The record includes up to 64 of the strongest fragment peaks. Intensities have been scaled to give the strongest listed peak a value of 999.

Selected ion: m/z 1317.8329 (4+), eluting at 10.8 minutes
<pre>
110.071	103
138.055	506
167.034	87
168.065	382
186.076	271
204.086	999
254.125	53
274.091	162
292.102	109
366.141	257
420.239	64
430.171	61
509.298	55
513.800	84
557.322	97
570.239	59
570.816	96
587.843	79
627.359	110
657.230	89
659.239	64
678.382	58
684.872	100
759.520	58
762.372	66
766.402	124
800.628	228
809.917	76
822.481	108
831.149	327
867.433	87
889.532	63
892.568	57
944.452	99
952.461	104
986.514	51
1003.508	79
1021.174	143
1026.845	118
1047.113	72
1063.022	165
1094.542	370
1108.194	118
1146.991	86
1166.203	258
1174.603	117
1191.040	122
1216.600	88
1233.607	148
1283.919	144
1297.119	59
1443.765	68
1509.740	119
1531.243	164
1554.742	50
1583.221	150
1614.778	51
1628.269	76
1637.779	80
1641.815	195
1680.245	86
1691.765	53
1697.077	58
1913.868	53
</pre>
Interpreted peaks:
1174.60  y7
420.24  b1
889.53  b6
513.80  b7 2+
570.82  b8 2+
627.36  b9 2+
684.87  b10 2+
766.40  b11 2+
809.92  b12 2+
867.43  b13 2+
944.45  b15-NH3 2+
138.06  HexNAc fragment
168.07  HexNAc-2H2O
186.08  HexNAc-H2O
204.09  HexNAc
274.09  NeuAc-H2O
292.10  NeuAc
366.14  HexHexNAc
657.23  HexHexNAcNeuAc
1026.85  Y0 3+
1094.54  Y1 3+
110.07  imm(H)
Candidates, best first:
1. [TMTpro]-DGSIVIHNLDYSDNGTFTC[Carbamidomethyl]DVK[TMTpro] plus an N-glycan near 2190 Da; its composition is open (0.90)

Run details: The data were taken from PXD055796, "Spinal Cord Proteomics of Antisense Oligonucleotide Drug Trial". This sample is of Homo sapiens origin. The sample: run type: fraction series; material: spinal cord tissue; extract: high-pH reversed-phase peptide fraction; fraction: 58. Proteolytic enzyme: trypsin. Instrument: Orbitrap Astral; fragmentation: HCD.